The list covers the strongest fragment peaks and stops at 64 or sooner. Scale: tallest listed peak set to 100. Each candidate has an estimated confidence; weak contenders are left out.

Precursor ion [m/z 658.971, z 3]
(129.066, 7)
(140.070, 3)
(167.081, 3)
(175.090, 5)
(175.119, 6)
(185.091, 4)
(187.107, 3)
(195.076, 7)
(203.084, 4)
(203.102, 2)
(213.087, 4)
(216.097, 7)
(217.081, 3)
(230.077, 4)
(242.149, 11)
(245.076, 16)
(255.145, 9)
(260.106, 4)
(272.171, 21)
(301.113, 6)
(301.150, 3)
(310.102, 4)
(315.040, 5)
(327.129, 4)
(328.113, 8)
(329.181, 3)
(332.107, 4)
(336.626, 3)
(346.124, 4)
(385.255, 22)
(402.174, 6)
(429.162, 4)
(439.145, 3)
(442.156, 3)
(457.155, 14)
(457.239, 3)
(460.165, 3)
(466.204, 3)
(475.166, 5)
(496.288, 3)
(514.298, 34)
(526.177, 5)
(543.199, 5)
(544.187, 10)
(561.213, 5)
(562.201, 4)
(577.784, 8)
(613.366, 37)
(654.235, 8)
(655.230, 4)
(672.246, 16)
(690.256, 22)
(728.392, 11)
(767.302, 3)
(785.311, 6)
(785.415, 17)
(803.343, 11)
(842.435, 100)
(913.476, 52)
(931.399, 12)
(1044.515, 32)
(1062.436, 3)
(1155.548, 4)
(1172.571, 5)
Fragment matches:
175.119 → y1
272.171 → y2
385.255 → y3
514.298 → y4
613.366 → y5
728.392 → y6
785.415 → y7
842.435 → y8
913.476 → y9
457.239 → y9++
1044.515 → y10
1172.571 → y11
346.124 → b3
475.166 → b4
562.201 → b5
690.256 → b6
803.343 → b7
931.399 → b8
1062.436 → b9
255.145 → y2-NH3
496.288 → y4-H2O
1155.548 → y11-NH3
577.784 → y11-H2O++
213.087 → b2-H2O
328.113 → b3-H2O
457.155 → b4-H2O
544.187 → b5-H2O
672.246 → b6-H2O
203.102 → a2
129.066 → internal AG
175.090 → internal MA-CO
203.084 → internal MA
216.097 → internal SQ
217.081 → internal TD
230.077 → internal GGD
242.149 → internal QI
245.076 → internal DE
260.106 → internal QM
301.113 → internal AGGD
329.181 → internal SQI
332.107 → internal DES
460.165 → internal DESQ
Best candidate: ETDESQIQMAGGDVELPR (confidence 0.99)
Modified residues: none
Molecular formula: C80H131N23O33S
Intensity explained: 86%
From protein: Complexin-3 (CPLX3, Q8WVH0)
Protein positions: 86-103
Measured neutral mass: 1973.891 Da

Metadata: Origin (species): Homo sapiens. Ion dissociation was performed by HCD.